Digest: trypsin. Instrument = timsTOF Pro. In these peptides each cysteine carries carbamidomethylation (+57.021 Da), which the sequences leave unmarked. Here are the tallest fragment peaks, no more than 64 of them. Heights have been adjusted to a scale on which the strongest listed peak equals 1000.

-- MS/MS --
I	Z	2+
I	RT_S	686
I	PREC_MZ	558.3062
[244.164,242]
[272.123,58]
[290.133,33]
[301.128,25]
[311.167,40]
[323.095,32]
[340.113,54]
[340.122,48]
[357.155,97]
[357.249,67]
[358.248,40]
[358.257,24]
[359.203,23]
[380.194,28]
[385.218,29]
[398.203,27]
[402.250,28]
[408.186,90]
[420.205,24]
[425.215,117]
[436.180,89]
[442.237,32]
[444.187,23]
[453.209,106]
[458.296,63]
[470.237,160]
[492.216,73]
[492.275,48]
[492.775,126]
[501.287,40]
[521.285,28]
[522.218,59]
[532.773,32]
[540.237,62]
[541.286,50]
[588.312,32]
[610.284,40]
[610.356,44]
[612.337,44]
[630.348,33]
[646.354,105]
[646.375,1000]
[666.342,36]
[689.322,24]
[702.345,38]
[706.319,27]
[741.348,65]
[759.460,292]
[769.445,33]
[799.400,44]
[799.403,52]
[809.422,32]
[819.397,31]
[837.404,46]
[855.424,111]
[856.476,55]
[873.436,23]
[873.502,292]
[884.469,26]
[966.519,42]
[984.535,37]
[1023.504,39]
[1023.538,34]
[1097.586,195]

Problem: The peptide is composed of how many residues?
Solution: 11 amino acid residues.

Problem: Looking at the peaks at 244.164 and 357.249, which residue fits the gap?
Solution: The step is 113.085; leucine or isoleucine (L/I) has residue mass 113.084 and matches it.

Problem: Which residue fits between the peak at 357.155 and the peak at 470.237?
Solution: The gap is 113.082, which matches leucine or isoleucine (L/I), residue mass 113.084.

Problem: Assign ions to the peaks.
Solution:
244.164  y2+
357.249  y3+
458.296  y4+
646.375  y6+
759.460  y7+
873.502  y8+
501.287  y9++
357.155  b4+
470.237  b5+
856.476  y8-NH3+
984.535  y9-NH3+
492.275  y9-H2O++
492.775  y9-NH3++
521.285  y10-NH3++
340.122  b4-NH3+
453.209  b5-NH3+
540.237  b6-NH3+
741.348  b8-H2O+
855.424  b9-NH3+
442.237  a5+
272.123  STT-H2O internal
290.133  STT internal

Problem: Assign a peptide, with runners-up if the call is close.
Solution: GGQNLSTTLPK [confident, 99%]

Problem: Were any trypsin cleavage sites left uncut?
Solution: Zero.

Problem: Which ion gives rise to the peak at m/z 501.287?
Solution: You are looking at y9++ at m/z 501.287, which corresponds to the last 9 residues (QNLSTTLPK), charge 2+.

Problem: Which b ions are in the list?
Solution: b4 and b5.

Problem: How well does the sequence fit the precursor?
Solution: The error is -0.3 ppm, given a calculated m/z of 558.3064.